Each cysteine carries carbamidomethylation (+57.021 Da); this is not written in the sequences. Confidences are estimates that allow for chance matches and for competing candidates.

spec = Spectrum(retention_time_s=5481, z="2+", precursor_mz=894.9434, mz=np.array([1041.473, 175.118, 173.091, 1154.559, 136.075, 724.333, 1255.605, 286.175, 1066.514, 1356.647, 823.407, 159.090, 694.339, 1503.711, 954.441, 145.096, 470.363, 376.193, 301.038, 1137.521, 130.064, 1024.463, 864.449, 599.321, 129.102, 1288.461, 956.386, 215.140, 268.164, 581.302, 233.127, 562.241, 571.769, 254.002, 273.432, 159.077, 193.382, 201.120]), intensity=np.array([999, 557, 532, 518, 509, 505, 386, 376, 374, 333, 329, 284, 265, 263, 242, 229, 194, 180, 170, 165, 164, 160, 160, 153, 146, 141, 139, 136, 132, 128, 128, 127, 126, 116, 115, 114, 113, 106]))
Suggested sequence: TALFTTISMVSNFSNR
Assignment confidence: 0.99
Calculated monoisotopic mass: 1787.8876 Da
Precursor error: -8.6 ppm
Share of listed intensity explained: 60%
Measured neutral mass: 1787.872 Da
Order taken from the database: T1-A2, S11-F13, S14-N15
Fragment ions: 145.096 = a2+ | 173.091 = b2+ | 175.118 = y1+ | 201.120 = internal-IS | 268.164 = b3-H2O+ | 286.175 = b3+ | 376.193 = y3+ | 724.333 = y6+ | 823.407 = y7+ | 954.441 = y8+ | 1041.473 = y9+ | 1137.521 = y10-NH3+ | 1154.559 = y10+ | 1255.605 = y11+ | 1356.647 = y12+ | 1503.711 = y13+

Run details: The sample analysed here came from Nitrospira moscoviensis. Recorded for this sample: run type: fraction series; strain: M-1; genome: NZ_CP011801.1; material: cells; medium: NOB mineral salts medium with nitrite; setting: membrane bioreactor, steady state; extract: soluble protein fraction, high pH reversed-phase fractionated; fraction: high pH fraction 8. Enzyme: trypsin. For these measurements the instrument was Q Exactive.